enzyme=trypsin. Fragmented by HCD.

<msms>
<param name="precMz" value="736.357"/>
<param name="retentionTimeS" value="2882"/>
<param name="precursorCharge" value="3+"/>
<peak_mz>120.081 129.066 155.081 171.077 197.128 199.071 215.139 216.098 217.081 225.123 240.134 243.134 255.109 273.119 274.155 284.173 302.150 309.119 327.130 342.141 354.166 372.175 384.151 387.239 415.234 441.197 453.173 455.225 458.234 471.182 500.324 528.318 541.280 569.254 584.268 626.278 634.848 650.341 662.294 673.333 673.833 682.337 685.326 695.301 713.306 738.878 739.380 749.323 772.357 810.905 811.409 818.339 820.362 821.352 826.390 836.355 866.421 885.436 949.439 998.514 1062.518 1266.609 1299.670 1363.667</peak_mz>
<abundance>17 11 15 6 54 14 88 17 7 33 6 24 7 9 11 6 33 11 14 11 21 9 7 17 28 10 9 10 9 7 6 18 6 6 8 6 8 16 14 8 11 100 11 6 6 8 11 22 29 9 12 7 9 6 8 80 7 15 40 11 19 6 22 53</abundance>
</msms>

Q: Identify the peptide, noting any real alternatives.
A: EIESQGSIPGFLISSGM(ox)SSHK
Conf.: 99%

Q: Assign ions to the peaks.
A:
mz,ion
284.173,y2
458.234,y4
662.294,y6
749.323,y7
836.355,y8
949.439,y9
1062.518,y10
1266.609,y12
1363.667,y13
682.337,y13 2+
738.878,y14 2+
810.905,y16 2+
243.134,b2
372.175,b3
685.326,y7-CH4SO
772.357,y8-CH4SO
818.339,y8-H2O
885.436,y9-CH4SO
1299.670,y13-CH4SO
650.341,y13-CH4SO 2+
673.333,y13-H2O 2+
866.421,y17-NH3 2+
225.123,b2-H2O
354.166,b3-H2O
441.197,b4-H2O
569.254,b5-H2O
626.278,b6-H2O
713.306,b7-H2O
826.390,b8-H2O
215.139,a2
155.081,int(PG)
199.071,int(ES-H2O)
216.098,int(SQ)
217.081,int(ES)
255.109,int(SQG-H2O)
273.119,int(SQG)
302.150,int(PGF)
415.234,int(IPGF)
528.318,int(PGFLI)
120.081,F immonium
673.833,y13-H2O 2+ isotope
739.380,y14 2+ isotope
811.409,y16 2+ isotope

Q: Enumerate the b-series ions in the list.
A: b2 and b3.